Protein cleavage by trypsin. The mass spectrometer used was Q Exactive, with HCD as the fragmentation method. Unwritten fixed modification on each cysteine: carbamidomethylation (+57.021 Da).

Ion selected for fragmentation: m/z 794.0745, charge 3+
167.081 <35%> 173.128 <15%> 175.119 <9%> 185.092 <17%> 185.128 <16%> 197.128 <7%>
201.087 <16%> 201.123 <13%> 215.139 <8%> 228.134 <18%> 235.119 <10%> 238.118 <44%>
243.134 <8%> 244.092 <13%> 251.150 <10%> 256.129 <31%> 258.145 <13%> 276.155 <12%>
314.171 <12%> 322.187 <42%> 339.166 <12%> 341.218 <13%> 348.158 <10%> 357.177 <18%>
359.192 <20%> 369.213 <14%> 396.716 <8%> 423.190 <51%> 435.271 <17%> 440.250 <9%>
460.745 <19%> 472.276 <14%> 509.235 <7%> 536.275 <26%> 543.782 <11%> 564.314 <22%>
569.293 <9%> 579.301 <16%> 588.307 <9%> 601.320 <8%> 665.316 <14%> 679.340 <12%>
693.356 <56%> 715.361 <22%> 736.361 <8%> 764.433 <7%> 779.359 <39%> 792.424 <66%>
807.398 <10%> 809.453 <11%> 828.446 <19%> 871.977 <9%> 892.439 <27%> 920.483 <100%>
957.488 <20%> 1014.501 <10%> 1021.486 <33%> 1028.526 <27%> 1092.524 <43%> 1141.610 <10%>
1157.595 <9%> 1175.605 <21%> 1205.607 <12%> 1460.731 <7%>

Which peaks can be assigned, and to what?
mz,ion
276.155,y2 +EK
423.190,y3 +M(ox)
536.275,y4 +I
665.316,y5 +E
779.359,y6 +N
892.439,y7 +L
1021.486,y8 +E
1092.524,y9 +A
1205.607,y10 +L
1460.731,y13 +PSA
185.128,b2 +IA
322.187,b3 +H
435.271,b4 +L
564.314,b5 +E
693.356,b6 +E
792.424,b7 +V
396.716,b7^2
920.483,b8 +Q
460.745,b8^2
1175.605,b11 +PSA
588.307,b11^2
258.145,y2-H2O
359.192,y3-CH4SO
472.276,y4-CH4SO
601.320,y5-CH4SO
715.361,y6-CH4SO
828.446,y7-CH4SO
957.488,y8-CH4SO
1028.526,y9-CH4SO
1141.610,y10-CH4SO
543.782,b10-H2O^2
1157.595,b11-H2O
579.301,b11-H2O^2
764.433,a7
167.081,int PS-H2O
185.092,int PS
201.087,int AE
215.139,int LE-CO
228.134,int VQ
238.118,int PSA-H2O
243.134,int LE
244.092,int NE
251.150,int HL
256.129,int PSA
314.171,int LAE
339.166,int EVQ-H2O
357.177,int EVQ
369.213,int PSAL
440.250,int PSALA
509.235,int HLEE
569.293,int PSALAE

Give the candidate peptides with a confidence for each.
IAHLEEVQPSALAELNEIM(ox)EK
Confidence: 0.99

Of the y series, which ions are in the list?
y2, y3, y4, y5, y6, y7, y8, y9, y10 and y13.

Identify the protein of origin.
Flagellar motor switch protein FliG (fliG, B6EJD7), residues 179 to 199.

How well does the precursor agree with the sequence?
Against the calculated m/z of 794.0737, the error is +1.0 ppm.

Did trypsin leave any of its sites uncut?
Zero missed sites.